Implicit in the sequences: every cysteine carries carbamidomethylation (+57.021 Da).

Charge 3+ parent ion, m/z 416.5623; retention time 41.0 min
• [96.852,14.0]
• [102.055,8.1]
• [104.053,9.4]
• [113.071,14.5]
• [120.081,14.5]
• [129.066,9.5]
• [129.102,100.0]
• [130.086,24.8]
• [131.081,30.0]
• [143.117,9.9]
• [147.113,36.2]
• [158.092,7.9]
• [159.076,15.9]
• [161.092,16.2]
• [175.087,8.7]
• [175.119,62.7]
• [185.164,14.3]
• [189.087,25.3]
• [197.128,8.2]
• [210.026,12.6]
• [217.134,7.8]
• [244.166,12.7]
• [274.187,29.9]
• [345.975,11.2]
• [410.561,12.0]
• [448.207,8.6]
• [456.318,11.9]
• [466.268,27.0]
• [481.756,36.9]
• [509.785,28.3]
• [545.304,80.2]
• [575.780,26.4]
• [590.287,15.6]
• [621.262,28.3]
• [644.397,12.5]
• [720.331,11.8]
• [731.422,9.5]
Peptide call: GTASTLTRGEVR
How sure: good, 90%
Next best: none in contention
Modifications: none | Formula: C50H90N18O19 | Mass error: +1.7 ppm | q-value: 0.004 | Neutral mass: 1246.665 Da | Order not shown by the fragments: G1-T2, T5-E10
Peak assignments:
  102.055 imm E
  131.081 a2
  158.092 y1-NH3
  159.076 b2
  175.119 y1
  274.187 y2
  410.561 parent-H2O^3+
  466.268 y8^2+
  509.785 y9^2+
  545.304 y10^2+

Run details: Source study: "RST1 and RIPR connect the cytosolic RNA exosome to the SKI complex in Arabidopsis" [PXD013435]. Sample origin: Arabidopsis thaliana. Sample conditions: strain: Col-0; material: flower buds. The protease here was trypsin. Instrument for these spectra: Q Exactive.